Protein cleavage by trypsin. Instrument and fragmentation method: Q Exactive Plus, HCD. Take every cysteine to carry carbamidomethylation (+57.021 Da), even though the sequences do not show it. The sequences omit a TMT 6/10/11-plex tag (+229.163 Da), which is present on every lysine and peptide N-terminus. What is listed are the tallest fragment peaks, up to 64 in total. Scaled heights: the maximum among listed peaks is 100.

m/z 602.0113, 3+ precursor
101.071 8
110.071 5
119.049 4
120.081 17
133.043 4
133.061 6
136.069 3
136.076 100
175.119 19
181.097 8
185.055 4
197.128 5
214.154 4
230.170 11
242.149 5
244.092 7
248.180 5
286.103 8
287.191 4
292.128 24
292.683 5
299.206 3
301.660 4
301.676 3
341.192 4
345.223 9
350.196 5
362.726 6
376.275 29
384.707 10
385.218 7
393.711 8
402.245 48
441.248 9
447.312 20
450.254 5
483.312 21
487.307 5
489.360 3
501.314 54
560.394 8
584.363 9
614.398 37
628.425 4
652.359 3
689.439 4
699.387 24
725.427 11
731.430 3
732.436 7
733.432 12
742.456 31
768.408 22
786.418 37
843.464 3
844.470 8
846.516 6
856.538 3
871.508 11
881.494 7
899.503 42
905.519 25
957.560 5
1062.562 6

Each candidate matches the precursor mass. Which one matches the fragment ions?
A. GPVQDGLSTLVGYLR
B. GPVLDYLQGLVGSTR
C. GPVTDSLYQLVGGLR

GPVTDSLYQLVGGLR, listed as C.

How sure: 99%
Annotation: 101.071: immonium Q; 136.076: immonium Y; 175.119: y1; 197.128: internal PV; 214.154: internal QL-CO; 230.170: whole tag; 242.149: internal QL; 287.191: b1; 292.128: internal YQ; 345.223: y3; 385.218: y4-NH3; 402.245: y4; 483.312: b3; 501.314: y5; 584.363: b4; 614.398: y6; 652.359: y12-H2O++; 699.387: b5; 725.427: y7-NH3; 742.456: y7; 768.408: b6-H2O; 786.418: b6; 871.508: a7; 881.494: b7-H2O; 899.503: b7; 905.519: y8; 1062.562: b8